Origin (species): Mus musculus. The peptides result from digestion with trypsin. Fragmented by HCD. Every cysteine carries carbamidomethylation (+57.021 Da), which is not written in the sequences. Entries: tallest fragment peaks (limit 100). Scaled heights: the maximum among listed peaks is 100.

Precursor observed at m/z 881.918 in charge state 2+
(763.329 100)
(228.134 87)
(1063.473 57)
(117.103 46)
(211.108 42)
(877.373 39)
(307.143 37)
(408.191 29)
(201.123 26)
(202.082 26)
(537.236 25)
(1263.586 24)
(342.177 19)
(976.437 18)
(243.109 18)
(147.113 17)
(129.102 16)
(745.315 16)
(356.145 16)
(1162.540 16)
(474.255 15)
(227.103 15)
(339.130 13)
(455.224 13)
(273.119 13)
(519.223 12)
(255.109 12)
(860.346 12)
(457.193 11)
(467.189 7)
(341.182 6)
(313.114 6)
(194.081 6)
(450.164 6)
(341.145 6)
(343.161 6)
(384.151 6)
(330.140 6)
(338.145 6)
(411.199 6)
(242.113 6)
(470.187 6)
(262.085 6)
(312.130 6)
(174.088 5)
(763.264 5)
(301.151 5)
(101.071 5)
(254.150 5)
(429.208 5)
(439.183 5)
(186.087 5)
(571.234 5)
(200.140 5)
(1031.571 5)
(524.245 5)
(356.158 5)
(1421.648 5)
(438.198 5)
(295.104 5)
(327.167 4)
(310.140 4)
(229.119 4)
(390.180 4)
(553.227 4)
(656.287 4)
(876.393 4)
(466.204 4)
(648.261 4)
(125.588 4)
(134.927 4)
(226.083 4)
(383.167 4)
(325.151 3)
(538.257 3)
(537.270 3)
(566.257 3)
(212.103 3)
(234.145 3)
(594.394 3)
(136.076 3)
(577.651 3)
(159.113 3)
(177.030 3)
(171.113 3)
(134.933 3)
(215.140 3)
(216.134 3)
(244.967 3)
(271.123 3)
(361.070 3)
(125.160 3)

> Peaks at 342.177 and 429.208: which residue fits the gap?
With a residue mass of 87.032, serine (S) matches the gap of 87.031.

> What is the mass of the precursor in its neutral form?
A neutral mass of 1761.821 Da follows from (m/z − 1.00728) × 2.

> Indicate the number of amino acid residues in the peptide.
Residues: 16.

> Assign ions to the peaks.
y1 +K 147.113, y2 +C 307.143, y3 +T 408.191, y4 +E 537.236, y6 +PE 763.329, y7 +N 877.373, y8 +V 976.437, y9 +S 1063.473, y10 +V 1162.540, y11 +T 1263.586, y13 +SA 1421.648, b2 +VQ 228.134, b3 +N 342.177, b4 +S 429.208, y1-H2O 129.102, y3-H2O 390.180, y4-H2O 519.223, y5-H2O 648.261, y6-H2O 745.315, y7-NH3 860.346, b2-NH3 211.108, b3-NH3 325.151, b4-H2O 411.199, a2 200.140, internal-NS-CO 174.088, internal-TV 201.123, internal-NS 202.082, internal-NP 212.103, internal-PE 227.103, internal-QN 243.109, internal-NSA-H2O 255.109, internal-TC 262.085, internal-NSA 273.119, internal-SVN 301.151, internal-QNS-H2O 312.130, internal-QNS 330.140, internal-NPE 341.145, internal-PEE 356.145, internal-PEET 457.193, internal-NPEE 470.187, Q immonium 101.071

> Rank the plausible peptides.
VQNSATVSVNPEETCK
Confidence in the match: secure, 99%

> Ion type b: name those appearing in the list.
b2, b3 and b4.

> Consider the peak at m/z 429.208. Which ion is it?
The peak at m/z 429.208 belongs to b4, i.e. the first 4 residues (VQNS), charge 1+.

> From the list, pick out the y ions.
y1, y2, y3, y4, y6, y7, y8, y9, y10, y11 and y13.